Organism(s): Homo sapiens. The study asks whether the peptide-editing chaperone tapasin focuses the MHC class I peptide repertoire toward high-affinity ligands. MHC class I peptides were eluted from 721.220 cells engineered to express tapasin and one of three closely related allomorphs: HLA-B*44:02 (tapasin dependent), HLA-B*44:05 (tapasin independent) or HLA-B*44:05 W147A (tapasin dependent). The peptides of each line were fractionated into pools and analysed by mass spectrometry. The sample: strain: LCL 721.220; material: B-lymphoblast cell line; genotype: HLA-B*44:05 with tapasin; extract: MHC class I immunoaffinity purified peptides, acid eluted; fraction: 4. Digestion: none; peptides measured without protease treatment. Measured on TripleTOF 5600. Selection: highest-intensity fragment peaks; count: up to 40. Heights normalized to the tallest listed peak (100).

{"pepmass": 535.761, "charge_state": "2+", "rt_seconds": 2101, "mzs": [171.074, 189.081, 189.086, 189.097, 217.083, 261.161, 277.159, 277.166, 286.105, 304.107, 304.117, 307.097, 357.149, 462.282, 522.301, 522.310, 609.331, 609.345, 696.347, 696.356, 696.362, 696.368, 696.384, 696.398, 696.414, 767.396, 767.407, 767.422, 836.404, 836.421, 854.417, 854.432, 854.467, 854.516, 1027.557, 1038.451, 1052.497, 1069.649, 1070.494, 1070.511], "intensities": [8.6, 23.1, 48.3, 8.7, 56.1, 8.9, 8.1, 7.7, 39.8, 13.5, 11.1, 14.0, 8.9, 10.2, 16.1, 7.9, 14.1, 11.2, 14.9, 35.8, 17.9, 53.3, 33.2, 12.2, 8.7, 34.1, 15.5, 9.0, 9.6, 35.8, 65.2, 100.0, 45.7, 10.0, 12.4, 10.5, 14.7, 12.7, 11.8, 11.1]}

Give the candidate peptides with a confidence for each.
SESASSSIRF
Confidence: 99%
Also possible: -

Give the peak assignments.
854.43	y8
217.08	b2
696.37	y6
189.09	a2
286.11	b3-H2O
836.42	y8-H2O
522.30	y4
767.41	y7
609.33	y5
1070.51	parent
304.12	b3